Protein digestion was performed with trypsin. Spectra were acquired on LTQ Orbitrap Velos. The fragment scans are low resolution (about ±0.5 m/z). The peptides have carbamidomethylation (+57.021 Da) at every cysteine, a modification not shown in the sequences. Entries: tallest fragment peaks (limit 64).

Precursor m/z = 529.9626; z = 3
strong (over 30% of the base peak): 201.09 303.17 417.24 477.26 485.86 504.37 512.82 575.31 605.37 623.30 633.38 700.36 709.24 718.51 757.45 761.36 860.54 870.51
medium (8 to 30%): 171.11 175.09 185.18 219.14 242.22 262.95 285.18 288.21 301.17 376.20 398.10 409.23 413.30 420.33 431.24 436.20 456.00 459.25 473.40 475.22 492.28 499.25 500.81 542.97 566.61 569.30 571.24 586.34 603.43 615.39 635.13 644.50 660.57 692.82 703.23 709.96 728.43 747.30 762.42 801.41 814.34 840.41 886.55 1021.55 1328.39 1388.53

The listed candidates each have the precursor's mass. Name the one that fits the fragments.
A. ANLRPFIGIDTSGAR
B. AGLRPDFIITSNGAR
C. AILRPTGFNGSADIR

B - AGLRPDFIITSNGAR. b and y ions with a match: 3 for A, 14 for B and 5 for C.

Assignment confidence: 99%
Peak assignments: y1 at 175.09, b3 at 242.22, y3-H2O at 285.18, y3 at 303.17, y4 at 417.24, b8++ at 436.20, b5-H2O at 477.26, b9++ at 492.28, y5 at 504.37, b10++ at 542.97, b11++ at 586.34, y6 at 605.37, y7 at 718.51, b7 at 757.45, b8 at 870.51